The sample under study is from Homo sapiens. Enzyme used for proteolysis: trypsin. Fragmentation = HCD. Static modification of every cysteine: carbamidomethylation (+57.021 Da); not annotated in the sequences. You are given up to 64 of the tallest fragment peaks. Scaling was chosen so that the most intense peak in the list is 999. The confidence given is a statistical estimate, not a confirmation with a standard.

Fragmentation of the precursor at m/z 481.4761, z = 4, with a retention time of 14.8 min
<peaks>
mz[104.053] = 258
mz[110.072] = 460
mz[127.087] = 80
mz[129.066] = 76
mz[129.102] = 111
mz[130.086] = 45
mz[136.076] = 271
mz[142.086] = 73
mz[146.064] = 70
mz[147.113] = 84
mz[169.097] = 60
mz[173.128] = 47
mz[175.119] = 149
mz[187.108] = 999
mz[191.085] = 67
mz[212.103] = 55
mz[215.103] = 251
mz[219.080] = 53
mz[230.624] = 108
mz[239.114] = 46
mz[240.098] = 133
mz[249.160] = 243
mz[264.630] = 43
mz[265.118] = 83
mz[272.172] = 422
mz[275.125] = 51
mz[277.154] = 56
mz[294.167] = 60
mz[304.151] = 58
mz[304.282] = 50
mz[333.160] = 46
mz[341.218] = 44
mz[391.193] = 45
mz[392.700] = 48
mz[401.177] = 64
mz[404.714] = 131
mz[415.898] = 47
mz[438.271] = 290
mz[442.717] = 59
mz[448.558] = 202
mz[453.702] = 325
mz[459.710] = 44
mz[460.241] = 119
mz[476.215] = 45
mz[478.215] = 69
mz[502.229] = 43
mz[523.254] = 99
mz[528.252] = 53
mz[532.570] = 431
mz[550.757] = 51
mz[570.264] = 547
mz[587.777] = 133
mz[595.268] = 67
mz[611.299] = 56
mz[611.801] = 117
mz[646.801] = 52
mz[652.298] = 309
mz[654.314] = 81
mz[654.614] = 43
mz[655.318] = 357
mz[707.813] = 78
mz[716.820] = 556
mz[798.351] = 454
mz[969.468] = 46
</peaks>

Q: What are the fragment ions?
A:
m/z 110.072: immonium H
m/z 136.076: immonium Y
m/z 175.119: y1
m/z 187.108: a2
m/z 215.103: b2
m/z 249.160: int IY-CO
m/z 264.630: y4++
m/z 275.125: int HH
m/z 277.154: int IY
m/z 294.167: int RH
m/z 333.160: y5++
m/z 391.193: y3
m/z 478.215: y11+++
m/z 502.229: int EESR
m/z 523.254: y8++
m/z 528.252: y4
m/z 532.570: y12+++
m/z 570.264: y13+++
m/z 587.777: y9++
m/z 652.298: y10++
m/z 707.813: y11-H2O++
m/z 716.820: y11++
m/z 798.351: y12++

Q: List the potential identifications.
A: DVIYEEESRHHHSER, probability 99%

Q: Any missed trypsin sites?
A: 1 missed: after R9.

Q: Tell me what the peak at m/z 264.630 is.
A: The signal at m/z 264.630 corresponds to y4++, namely the last 4 residues (HSER), charge 2+.

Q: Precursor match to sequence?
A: The error is +4.5 ppm, given a calculated m/z of 481.4740.